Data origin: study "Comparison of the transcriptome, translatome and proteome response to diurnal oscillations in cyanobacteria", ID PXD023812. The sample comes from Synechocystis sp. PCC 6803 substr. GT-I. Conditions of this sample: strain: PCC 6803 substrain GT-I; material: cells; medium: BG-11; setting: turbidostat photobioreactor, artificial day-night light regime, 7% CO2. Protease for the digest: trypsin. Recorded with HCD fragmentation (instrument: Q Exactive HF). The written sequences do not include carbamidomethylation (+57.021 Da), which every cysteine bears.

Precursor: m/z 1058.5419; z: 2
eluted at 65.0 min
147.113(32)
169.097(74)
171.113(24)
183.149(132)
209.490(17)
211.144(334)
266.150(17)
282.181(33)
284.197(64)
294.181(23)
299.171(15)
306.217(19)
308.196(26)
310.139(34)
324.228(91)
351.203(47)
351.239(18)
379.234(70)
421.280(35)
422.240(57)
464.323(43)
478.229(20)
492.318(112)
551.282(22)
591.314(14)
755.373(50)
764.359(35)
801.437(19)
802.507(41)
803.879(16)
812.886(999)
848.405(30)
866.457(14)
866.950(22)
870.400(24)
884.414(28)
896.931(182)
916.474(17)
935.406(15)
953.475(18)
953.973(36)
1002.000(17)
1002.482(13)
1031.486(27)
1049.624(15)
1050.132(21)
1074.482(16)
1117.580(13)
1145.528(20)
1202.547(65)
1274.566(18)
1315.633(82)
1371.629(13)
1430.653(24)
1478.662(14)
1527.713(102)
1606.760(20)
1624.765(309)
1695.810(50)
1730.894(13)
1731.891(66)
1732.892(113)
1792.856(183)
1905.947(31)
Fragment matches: 147.113 y(1), 169.097 internal PA, 171.113 internal LG, 183.149 a(2), 211.144 b(2), 266.150 internal PAP, 282.181 internal IPA, 294.181 y(2), 306.217 b(3)-H2O, 308.196 internal PIP, 310.139 internal PPD, 324.228 b(3), 351.203 y(3), 379.234 internal PIPA, 421.280 b(4), 422.240 y(4), 464.323 a(5), 478.229 internal PAPPD, 492.318 b(5), 551.282 y(5), 591.314 internal PAPPDL, 755.373 y(7), 764.359 y(14)²⁺, 803.879 y(15)-H2O²⁺, 812.886 y(15)²⁺, 848.405 y(16)²⁺, 884.414 y(8), 896.931 y(17)²⁺, 953.475 y(18)²⁺, 953.973 y(18)²⁺ 13C, 1002.000 y(19)²⁺, 1031.486 y(9), 1145.528 y(10), 1202.547 y(11), 1315.633 y(12), 1430.653 y(13), 1527.713 y(14), 1606.760 y(15)-H2O, 1624.765 y(15), 1695.810 y(16), 1792.856 y(17), 1905.947 y(18)
First choice: IPIPAPPDLGNFEGFEAGFK (0.99)
Precursor mass error: +0.7 ppm
Matched intensity: 86%
Backbone bonds with an ion: 18 of 19
From protein: Light-dependent protochlorophyllide reductase (por, Q59987)
Residues: 157-176
Measured neutral mass: 2115.069 Da